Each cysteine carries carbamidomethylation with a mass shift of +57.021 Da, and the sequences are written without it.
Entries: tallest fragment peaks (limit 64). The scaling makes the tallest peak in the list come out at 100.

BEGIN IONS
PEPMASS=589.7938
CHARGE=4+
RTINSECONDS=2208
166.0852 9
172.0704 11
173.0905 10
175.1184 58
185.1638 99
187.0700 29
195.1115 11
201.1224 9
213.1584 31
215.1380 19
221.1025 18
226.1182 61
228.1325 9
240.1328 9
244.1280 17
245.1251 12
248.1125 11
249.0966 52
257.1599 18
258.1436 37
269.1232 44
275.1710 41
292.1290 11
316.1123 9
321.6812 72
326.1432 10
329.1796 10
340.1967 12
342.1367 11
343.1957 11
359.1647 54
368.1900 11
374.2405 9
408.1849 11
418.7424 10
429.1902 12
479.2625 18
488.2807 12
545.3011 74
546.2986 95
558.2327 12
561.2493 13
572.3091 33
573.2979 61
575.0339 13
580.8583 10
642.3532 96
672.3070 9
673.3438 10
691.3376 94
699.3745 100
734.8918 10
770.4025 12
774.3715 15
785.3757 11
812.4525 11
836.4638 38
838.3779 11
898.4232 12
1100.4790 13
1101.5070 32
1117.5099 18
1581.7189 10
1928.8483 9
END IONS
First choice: VLQHYQESDKGEELGPGNVQK with an M+1 precursor
Match confidence: fairly confident, 90%
Formula: C101H159N29O36
Theoretical neutral mass: 2354.1503 Da
Share of listed intensity explained: 42%
Bond coverage: 11 of 20
Source protein: Mitochondrial carrier homolog 2 (MTCH2, Q9Y6C9)
Stretches of unproven order: V1-L2, H4-E7, S8-D9, K10-E13, Q20-K21
Peak annotations:
* 275.17 = y2
* 374.24 = y3
* 488.28 = y4
* 545.30 = y5
* 642.35 = y6
* 321.68 = y6²⁺
* 699.37 = y7
* 812.45 = y8
* 672.31 = y18³⁺
* 213.16 = b2
* 898.42 = b7
* 1100.48 = b9
* 257.16 = y2-H2O
* 258.14 = y2-NH3
* 785.38 = y15-NH3²⁺
* 185.16 = a2
* 269.12 = internal PGN
* 316.11 = internal GEE
* 326.14 = internal GPGN
* 368.19 = internal PGNV

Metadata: Material from Homo sapiens was analysed. Protein digestion was performed with trypsin. Ion dissociation was performed by HCD.